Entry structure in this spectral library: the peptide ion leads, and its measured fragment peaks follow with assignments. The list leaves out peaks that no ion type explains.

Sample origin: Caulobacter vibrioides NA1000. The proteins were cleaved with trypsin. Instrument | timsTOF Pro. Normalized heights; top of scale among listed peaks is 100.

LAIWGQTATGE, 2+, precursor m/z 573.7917
1) 306.129[28%] "y3"
2) 358.173[23%] "internal GQTA"
3) 359.156[18%] "y4-H2O"
4) 372.165[30%] "internal WGQ"
5) 377.165[68%] "y4"
6) 402.195[24%] "internal QTAT"
7) 478.211[100%] "y5"
8) 484.295[68%] "b4"
9) 641.376[15%] "a6"
10) 645.291[40%] "y7-H2O"
11) 646.270[56%] "y7-NH3"
12) 663.296[18%] "y7"
13) 669.371[37%] "b6"
14) 752.401[25%] "b7-H2O"
15) 770.427[15%] "b7"
16) 823.451[51%] "b8-H2O"
17) 831.370[35%] "y8-H2O"
18) 841.457[50%] "b8"
19) 849.372[73%] "y8"
20) 924.492[79%] "b9-H2O"
21) 942.502[24%] "b9"
22) 999.533[19%] "b10"
Chance of being right: 0.99

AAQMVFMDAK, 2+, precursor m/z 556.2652
1) 231.116[3%] "internal MV"
2) 247.142[2%] "internal VF"
3) 271.136[11%] "b3"
4) 333.175[25%] "y3"
5) 359.172[3%] "internal QMV"
6) 374.181[4%] "a4"
7) 378.183[8%] "internal MVF"
8) 394.141[12%] "internal FMD"
9) 402.179[6%] "b4"
10) 430.210[4%] "internal AQMV"
11) 464.215[25%] "y4"
12) 473.251[3%] "a5"
13) 493.212[4%] "internal VFMD"
14) 501.247[4%] "b5"
15) 611.283[100%] "y5"
16) 648.316[3%] "b6"
17) 710.352[88%] "y6"
18) 841.392[96%] "y7"
19) 951.439[45%] "y8-H2O"
20) 952.422[27%] "y8-NH3"
21) 969.449[12%] "y8"
22) 1023.460[5%] "y9-NH3"
Chance of being right: 0.99